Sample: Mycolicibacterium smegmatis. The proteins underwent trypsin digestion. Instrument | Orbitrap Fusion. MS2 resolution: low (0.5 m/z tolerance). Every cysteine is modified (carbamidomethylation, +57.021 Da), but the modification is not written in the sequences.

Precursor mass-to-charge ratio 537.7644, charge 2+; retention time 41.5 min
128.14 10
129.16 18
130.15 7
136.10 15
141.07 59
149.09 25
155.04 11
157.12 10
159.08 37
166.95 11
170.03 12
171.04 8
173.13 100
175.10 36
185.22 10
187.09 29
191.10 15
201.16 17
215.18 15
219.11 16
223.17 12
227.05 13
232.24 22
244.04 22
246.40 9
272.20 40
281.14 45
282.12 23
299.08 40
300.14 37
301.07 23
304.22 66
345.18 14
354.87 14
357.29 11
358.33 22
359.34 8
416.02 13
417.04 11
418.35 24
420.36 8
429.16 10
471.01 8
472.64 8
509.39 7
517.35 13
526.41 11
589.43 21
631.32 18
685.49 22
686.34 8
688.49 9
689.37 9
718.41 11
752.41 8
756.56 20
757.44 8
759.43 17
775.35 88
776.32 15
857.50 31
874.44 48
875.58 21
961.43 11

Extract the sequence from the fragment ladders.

From precursor m/z 537.7644 and charge 2+, the neutral mass comes to 1073.514 Da.

The y series goes from the C-terminus, and its starting value is water plus a proton (19.018):
y1 175.10: +156.08 = R
y2 304.22: +129.12 = E
y ion 589.43: +285.21 = a gap, perhaps E + R, or V + W
y ion 718.41: +128.98 = E
y ion 775.35: +56.94 = G
y ion 961.43: +186.08 = W
From: last y ion; to: whole peptide (MH+); difference: 113.09 = L/I

The steps fix LWGE(285.21 Da)ER, where a mass stands for residues that they leave open. Leu and Ile weigh the same, so both are written L.

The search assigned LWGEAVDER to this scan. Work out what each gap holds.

285.21 = AVD (calculated 285.132)
The whole peptide comes to 1073.514 Da, against 1073.514 measured.

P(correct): 0.99
Marked peaks:
157.12: y1-H2O
159.08: imm. W
175.10: y1
272.20: a2
304.22: y2
357.29: b3
589.43: y5
718.41: y6
775.35: y7
776.32: y7 isotope
961.43: y8